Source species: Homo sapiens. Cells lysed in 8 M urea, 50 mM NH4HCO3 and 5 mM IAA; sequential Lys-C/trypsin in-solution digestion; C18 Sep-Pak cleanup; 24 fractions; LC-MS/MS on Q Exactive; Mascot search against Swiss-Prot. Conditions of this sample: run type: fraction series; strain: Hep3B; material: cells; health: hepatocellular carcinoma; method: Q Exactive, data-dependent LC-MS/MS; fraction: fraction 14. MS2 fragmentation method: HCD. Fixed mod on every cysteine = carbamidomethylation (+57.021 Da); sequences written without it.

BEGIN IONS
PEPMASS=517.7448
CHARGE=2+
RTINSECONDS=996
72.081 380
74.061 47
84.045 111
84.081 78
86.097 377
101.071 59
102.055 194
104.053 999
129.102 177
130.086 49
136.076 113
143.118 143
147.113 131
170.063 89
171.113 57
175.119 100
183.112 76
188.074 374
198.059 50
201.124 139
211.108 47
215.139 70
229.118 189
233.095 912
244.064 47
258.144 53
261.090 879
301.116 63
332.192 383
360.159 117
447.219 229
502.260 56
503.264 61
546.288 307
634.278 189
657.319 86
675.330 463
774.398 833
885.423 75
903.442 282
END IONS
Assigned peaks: imm. M 104.05, a2+ 233.10, b2+ 261.09, y7+ 774.40, y6+ 675.33, y3+ 332.19, imm. V 72.08, y5+ 546.29, y8+ 903.44, y4+ 447.22, imm. E 102.06, int. EV 229.12, y1-H2O+ 129.10, int. EV-CO 201.12, y1+ 147.11, b3+ 360.16, imm. E-H2O 84.05, y6-H2O+ 657.32, imm. K-NH3 84.08, y8-H2O+ 885.42, int. DGQ 301.12, imm. Q 101.07, y2-NH3+ 258.14, y1-NH3+ 130.09, int. EV-H2O 211.11
Possible identities:
#1 MEVEVDGQK: 0.99
Modified residues: none; Chemical formula: C42H71N11O17S; Monoisotopic mass: 1033.4750 Da; Mass error: +0.0 ppm; Intensity explained: 80%; Backbone bonds with an ion: 7 of 8; Residues whose order the peaks leave open: G7-Q8